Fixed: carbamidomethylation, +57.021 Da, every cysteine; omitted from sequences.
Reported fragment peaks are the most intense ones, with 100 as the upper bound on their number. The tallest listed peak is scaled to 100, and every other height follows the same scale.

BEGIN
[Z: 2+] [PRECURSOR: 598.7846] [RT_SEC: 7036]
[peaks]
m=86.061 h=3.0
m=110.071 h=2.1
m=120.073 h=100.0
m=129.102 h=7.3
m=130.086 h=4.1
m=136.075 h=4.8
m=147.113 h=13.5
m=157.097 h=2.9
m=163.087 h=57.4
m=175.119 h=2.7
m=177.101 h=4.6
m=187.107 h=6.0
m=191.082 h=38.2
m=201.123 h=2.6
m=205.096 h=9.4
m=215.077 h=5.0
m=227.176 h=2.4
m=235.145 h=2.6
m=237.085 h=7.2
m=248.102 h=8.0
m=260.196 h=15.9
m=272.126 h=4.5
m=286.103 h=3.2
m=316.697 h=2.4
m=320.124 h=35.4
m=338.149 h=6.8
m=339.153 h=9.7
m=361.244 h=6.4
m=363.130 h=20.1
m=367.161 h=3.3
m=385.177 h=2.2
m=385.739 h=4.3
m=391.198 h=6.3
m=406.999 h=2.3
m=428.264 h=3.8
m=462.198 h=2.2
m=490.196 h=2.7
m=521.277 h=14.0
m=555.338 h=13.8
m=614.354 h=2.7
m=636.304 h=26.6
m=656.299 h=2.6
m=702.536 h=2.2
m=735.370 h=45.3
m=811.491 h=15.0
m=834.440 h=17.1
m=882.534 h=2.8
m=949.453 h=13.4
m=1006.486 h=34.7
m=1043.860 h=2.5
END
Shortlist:
1. (+43.01)-FGDVVDCTLK [0.85]
2. something unlisted [0.15]
Precursor mass error: +0.3 ppm
Share of listed intensity explained: 55%
Backbone bonds with an ion: 9 of 9
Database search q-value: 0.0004
Neutral mass: 1195.555 Da
Residues the ladder does not order: none
Marked peaks: {"y(1)": 147.113, "y(2)": 260.196, "y(3)": 361.244, "y(4)": 521.277, "y(5)": 636.304, "y(6)": 735.370, "y(7)": 834.440, "y(8)": 949.453, "y(9)": 1006.486, "b(1)": 191.082, "b(2)": 248.102, "b(3)": 363.130, "b(4)": 462.198, "y(1)-H2O": 129.102, "y(1)-NH3": 130.086, "a(1)": 163.087, "int(GDV)": 272.126, "int(DCTL)": 490.196}

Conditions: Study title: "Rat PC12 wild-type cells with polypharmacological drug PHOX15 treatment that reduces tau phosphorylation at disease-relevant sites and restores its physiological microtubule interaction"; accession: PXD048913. Sample species: Rattus norvegicus. The proteins were cleaved with trypsin. Acquisition instrument: Q Exactive.